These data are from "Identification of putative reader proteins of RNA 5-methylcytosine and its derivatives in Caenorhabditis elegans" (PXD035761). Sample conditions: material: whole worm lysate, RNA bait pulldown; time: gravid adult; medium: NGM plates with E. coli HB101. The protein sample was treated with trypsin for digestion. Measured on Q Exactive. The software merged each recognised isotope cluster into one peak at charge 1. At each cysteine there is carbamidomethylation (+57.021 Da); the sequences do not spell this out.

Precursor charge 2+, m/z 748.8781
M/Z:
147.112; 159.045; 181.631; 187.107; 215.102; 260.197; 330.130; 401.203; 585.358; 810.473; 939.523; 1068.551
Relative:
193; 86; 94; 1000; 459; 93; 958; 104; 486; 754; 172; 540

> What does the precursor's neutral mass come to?
1495.742 Da; that is (m/z − 1.00728) times 2.

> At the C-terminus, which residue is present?
That is lysine (K).

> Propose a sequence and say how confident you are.
DVDVEEPQPVELK
Probability: 99%
Other contenders: n/a

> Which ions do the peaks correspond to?
- a2, 187.107
- b3, 330.130
- y7, 810.473
- y9, 1068.551
- y5, 585.358
- b2, 215.102
- y1, 147.112
- y8, 939.523
- y2, 260.197

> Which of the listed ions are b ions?
b2 and b3.

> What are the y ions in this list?
y1, y2, y5, y7, y8 and y9.

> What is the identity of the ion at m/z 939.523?
The peak at m/z 939.523 comes from y8, that is, the last 8 residues (EPQPVELK), charge 1+.

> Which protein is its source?
Muscle M-line assembly protein unc-89 (unc-89, O01761), residues 4976 to 4988.